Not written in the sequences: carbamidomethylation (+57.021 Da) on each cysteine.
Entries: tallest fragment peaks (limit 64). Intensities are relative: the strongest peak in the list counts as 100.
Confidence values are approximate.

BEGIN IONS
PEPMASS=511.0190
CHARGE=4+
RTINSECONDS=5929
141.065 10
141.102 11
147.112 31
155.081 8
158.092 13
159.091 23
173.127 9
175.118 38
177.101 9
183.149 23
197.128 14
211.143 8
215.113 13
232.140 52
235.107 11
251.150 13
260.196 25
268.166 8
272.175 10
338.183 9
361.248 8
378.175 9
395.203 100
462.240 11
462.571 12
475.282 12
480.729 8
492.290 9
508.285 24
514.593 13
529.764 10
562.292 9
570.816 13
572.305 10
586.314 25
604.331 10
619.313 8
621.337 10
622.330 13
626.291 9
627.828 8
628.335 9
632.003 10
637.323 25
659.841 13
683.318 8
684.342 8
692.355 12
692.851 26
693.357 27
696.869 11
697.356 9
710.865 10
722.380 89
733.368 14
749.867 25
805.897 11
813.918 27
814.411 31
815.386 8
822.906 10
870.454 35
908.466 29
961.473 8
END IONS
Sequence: FGPLKDEDRIFTNLYGR, high
PTMs: none; Elemental formula: C93H141N25O27; Calculated monoisotopic mass: 2040.0429 Da; Intensity explained: 41%; Bonds covered: 13 of 16; Protein's organism: Mytilus edulis
What each peak is:
ion	m/z
y3	395.203
y2	232.140
y1	175.118
y7	870.454
y13²⁺	813.918
b10²⁺	586.314
y12²⁺	749.867
y4	508.285
b11²⁺	659.841
y1-NH3	158.092
y2-NH3	215.113
y5	622.330
y11²⁺	692.355
b9²⁺	529.764
y16³⁺	632.003
y10²⁺ iso1	628.335
a2	177.101
y3-NH3	378.175
y10²⁺	627.828
y10-NH3²⁺	619.313
int GPL	268.166

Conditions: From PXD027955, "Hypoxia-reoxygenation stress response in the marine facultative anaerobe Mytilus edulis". Organism: Mytilus edulis. Recorded for this sample: material: digestive gland mitochondria; extract: phosphoprotein enrichment; treatment: hypoxia-reoxygenation (10 min anoxia, 15 min reoxygenation). The protease used was trypsin. Spectra were acquired on Q Exactive.